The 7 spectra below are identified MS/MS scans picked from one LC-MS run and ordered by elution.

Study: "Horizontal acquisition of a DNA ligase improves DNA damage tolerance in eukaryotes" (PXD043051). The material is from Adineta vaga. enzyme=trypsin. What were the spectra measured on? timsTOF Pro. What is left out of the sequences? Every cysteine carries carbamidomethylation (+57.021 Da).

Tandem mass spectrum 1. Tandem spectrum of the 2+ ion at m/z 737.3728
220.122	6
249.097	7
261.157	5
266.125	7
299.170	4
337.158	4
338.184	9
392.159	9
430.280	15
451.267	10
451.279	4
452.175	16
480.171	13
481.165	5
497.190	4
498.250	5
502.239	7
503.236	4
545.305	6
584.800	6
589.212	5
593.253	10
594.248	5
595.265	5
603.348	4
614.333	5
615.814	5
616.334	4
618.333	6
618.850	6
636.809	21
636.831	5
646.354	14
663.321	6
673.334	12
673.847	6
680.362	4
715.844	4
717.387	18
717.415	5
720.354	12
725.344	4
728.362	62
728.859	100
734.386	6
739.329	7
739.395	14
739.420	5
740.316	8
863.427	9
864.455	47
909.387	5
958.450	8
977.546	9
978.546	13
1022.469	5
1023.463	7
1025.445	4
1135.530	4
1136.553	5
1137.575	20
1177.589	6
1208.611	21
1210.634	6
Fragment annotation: 430.280 -> y4 | 545.305 -> y5 | 646.354 -> y6 | 717.387 -> y7 | 864.455 -> y8 | 977.546 -> y9 | 1137.575 -> y10 | 1208.611 -> y11 | 673.334 -> y12^2+ | 266.125 -> b2 | 337.158 -> b3 | 497.190 -> b4 | 249.097 -> b2-NH3 | 480.171 -> b4-NH3 | 593.253 -> b5-NH3 | 739.329 -> b6-H2O | 740.316 -> b6-NH3 | 728.362 -> precursor-H2O^2+ | 728.859 -> precursor-NH3^2+
Sequences that fit:
- QHACLFATDIAAR (near certain, 99%)

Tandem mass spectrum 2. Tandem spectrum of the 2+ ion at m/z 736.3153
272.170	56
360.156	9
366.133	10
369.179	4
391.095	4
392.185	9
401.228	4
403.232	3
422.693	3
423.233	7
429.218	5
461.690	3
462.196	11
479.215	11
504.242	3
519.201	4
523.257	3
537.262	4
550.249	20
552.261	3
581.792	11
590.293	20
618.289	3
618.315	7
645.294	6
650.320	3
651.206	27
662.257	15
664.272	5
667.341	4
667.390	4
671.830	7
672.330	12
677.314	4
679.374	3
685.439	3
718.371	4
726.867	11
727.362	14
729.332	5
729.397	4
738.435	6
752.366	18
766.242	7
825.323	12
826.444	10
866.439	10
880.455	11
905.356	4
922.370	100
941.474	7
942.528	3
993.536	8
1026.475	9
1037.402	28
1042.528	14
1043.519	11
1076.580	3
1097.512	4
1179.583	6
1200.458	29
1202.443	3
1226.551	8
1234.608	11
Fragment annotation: 272.170 -> y2 | 662.257 -> y5 | 825.323 -> y6 | 922.370 -> y7 | 461.690 -> y7^2+ | 1037.402 -> y8 | 519.201 -> y8^2+ | 550.249 -> b5 | 1200.458 -> b10 | 905.356 -> y7-NH3 | 391.095 -> int CDD | 651.206 -> int PYCDD
Sequences that fit:
- TGLYDPYCDDPR (very likely, 90%)

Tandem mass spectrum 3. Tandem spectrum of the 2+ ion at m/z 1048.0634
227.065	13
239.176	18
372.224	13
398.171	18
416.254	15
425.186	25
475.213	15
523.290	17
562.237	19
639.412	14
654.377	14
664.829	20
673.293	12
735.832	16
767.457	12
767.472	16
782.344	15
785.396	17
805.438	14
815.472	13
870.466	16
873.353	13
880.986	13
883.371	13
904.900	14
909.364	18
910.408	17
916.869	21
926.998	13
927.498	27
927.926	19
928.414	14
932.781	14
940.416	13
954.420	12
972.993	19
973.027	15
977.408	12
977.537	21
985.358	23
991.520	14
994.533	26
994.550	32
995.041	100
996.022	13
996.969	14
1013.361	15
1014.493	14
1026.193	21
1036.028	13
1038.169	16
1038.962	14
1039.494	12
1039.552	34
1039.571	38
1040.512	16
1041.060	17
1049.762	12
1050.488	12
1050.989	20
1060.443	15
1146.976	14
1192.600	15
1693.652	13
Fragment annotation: 664.829 -> y11^2+ | 785.396 -> y13^2+ | 870.466 -> y15^2+ | 926.998 -> y16^2+ | 991.520 -> y17^2+ | 639.412 -> b6 | 767.472 -> b7 | 372.224 -> y3-NH3 | 1039.552 -> precursor-NH3^2+ | 927.498 -> y16^2+ 13C
Sequences that fit:
- IEIAVLQHDDKTNQTTIR (very likely, 90%)

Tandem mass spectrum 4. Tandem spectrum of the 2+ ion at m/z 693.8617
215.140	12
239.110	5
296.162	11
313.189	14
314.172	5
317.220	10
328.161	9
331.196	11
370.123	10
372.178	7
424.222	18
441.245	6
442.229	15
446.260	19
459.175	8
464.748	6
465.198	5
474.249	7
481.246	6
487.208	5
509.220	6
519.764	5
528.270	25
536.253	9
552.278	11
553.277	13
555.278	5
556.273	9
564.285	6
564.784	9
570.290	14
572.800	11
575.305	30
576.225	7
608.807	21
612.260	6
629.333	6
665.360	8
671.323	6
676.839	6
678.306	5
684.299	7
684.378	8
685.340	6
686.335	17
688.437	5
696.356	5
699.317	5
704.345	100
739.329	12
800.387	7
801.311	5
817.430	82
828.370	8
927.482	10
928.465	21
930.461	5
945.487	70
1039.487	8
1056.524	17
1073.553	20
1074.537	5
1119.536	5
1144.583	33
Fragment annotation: 317.220 -> y3 | 446.260 -> y4 | 575.305 -> y5 | 704.345 -> y6 | 817.430 -> y7 | 945.487 -> y8 | 1073.553 -> y9 | 1144.583 -> y10 | 572.800 -> y10^2+ | 629.333 -> y11^2+ | 314.172 -> b3 | 442.229 -> b4 | 570.290 -> b5 | 686.335 -> y6-H2O | 927.482 -> y8-H2O | 928.465 -> y8-NH3 | 1056.524 -> y9-NH3 | 528.270 -> y9-H2O^2+ | 564.285 -> y10-NH3^2+ | 296.162 -> b3-H2O | 424.222 -> b4-H2O | 552.278 -> b5-H2O | 665.360 -> b6-H2O | 215.140 -> a2 | 685.340 -> precursor-NH3^2+ | 313.189 -> int LAQ | 328.161 -> int AQQ | 372.178 -> int IEE | 441.245 -> int LAQQ | 459.175 -> int EEEA | 564.784 -> y10-NH3^2+ 13C
Sequences that fit:
- ELAQQIEEEAVK (near certain, 99%)

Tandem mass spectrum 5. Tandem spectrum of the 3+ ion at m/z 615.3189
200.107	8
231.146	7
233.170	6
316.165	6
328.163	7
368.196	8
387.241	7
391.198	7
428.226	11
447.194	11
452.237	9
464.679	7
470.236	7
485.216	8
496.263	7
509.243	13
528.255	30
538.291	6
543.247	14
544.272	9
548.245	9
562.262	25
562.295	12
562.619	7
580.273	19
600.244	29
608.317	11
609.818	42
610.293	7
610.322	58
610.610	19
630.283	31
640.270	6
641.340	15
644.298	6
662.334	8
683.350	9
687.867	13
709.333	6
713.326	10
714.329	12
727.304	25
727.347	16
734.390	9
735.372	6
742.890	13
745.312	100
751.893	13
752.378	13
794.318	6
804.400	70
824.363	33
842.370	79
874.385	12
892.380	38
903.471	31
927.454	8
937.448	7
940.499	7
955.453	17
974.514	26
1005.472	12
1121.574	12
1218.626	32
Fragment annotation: 391.198 -> y3 | 528.255 -> y4 | 641.340 -> y5 | 804.400 -> y6 | 903.471 -> y7 | 452.237 -> y7^2+ | 974.514 -> y8 | 1121.574 -> y9 | 1218.626 -> y10 | 609.818 -> y10^2+ | 687.867 -> y12^2+ | 751.893 -> y13^2+ | 470.236 -> b5 | 742.890 -> y13-H2O^2+ | 509.243 -> b6-H2O | 608.317 -> b7-H2O | 316.165 -> int PFA | 328.163 -> int AQQ | 610.322 -> y10^2+ 13C
Sequences that fit:
- AAAQQGVPFAVYLHESR (near certain, 99%)

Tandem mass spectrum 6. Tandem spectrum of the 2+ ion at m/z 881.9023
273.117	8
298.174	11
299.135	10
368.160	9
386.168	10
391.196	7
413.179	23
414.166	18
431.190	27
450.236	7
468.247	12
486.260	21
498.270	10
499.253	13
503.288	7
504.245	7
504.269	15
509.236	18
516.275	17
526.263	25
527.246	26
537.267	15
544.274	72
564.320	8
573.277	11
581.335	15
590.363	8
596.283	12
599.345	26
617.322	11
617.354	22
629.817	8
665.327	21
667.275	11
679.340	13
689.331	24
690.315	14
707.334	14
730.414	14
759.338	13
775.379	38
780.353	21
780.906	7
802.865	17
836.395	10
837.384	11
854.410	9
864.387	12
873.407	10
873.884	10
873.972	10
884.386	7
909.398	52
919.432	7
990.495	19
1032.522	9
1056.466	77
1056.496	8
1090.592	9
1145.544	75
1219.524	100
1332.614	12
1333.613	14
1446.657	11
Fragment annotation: 537.267 -> y4 | 665.327 -> y5 | 780.353 -> y6 | 909.398 -> y7 | 1056.466 -> y8 | 1219.524 -> y9 | 1332.614 -> y10 | 1446.657 -> y11 | 802.865 -> y13^2+ | 431.190 -> b5 | 544.274 -> b6 | 707.334 -> b7 | 854.410 -> b8 | 299.135 -> b4-H2O | 413.179 -> b5-H2O | 414.166 -> b5-NH3 | 526.263 -> b6-H2O | 527.246 -> b6-NH3 | 689.331 -> b7-H2O | 690.315 -> b7-NH3 | 836.395 -> b8-H2O | 837.384 -> b8-NH3 | 516.275 -> a6 | 679.340 -> a7 | 391.196 -> int NIY | 1333.613 -> y10 13C
Sequences that fit:
- SASANIYFEDQFQDK (near certain, 99%)

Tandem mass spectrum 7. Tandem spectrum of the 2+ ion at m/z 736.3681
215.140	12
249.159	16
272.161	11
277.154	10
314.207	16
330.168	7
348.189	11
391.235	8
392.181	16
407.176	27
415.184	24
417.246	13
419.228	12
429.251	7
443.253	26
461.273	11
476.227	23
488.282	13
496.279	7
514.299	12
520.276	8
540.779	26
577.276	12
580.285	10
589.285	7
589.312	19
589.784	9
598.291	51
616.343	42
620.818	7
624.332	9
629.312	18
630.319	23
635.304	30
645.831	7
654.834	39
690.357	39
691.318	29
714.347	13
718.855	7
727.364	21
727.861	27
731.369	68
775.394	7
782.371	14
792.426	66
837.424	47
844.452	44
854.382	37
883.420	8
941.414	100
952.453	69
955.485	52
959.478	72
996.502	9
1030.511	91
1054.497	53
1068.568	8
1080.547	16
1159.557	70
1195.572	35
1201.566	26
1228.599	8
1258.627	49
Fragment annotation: 476.227 -> y3 | 589.312 -> y4 | 690.357 -> y5 | 837.424 -> y6 | 952.453 -> y7 | 1080.547 -> y8 | 540.779 -> y8^2+ | 1195.572 -> y9 | 598.291 -> y9^2+ | 654.834 -> y10^2+ | 277.154 -> b2 | 392.181 -> b3 | 520.276 -> b4 | 635.304 -> b5 | 782.371 -> b6 | 883.420 -> b7 | 996.502 -> b8 | 589.285 -> y9-H2O^2+ | 589.784 -> y9-NH3^2+ | 645.831 -> y10-H2O^2+ | 249.159 -> a2 | 727.364 -> precursor-H2O^2+ | 727.861 -> precursor-H2O^2+ 13C
Sequences that fit:
- YLDKDFTLWDR (near certain, 99%)
Apparently also in the isolation window: ASIFLSYNECLR (2+, m/z 736.87): 272.161 -> b3 | 419.228 -> b4 | 577.276 -> y4 | 691.318 -> y5 | 854.382 -> y6 | 941.414 -> y7 | 1054.497 -> y8 | 1201.566 -> y9